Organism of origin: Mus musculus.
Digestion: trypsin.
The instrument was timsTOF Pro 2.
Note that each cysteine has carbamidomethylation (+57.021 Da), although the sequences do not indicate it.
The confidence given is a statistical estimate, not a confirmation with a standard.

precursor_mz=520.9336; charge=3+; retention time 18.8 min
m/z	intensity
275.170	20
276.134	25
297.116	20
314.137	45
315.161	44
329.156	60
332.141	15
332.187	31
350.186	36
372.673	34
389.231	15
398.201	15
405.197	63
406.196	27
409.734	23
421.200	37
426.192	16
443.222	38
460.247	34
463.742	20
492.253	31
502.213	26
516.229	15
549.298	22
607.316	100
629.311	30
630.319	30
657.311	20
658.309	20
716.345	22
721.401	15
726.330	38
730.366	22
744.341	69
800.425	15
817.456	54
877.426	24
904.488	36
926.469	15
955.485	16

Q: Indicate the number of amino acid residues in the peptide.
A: 14 residues long.

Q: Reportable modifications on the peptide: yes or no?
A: Reportable modification: yes; cyclisation to pyroglutamate on the N-terminus.

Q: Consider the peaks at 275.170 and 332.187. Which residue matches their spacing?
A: Measured gap 57.017 versus residue mass 57.021: a match to glycine (G).

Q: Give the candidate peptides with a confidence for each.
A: (-17.03)-QITGHHSPLFQGQK
Chance of being right: 99%

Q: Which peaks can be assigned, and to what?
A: 607.32 [y5] | 744.34 [b7] | 329.16 [b6^2] | 817.46 [y7] | 315.16 [y3-NH3] | 443.22 [y4-NH3] | 726.33 [b7-H2O] | 421.20 [b8^2] | 904.49 [y8] | 372.67 [b7^2] | 460.25 [y4] | 332.19 [y3] | 629.31 [a6] | 276.13 [internal FQ] | 716.35 [a7] | 275.17 [y2] | 657.31 [b6] | 800.43 [y7-NH3]

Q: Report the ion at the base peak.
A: It is y5 at m/z 607.316: the last 5 residues (FQGQK), charge 1+.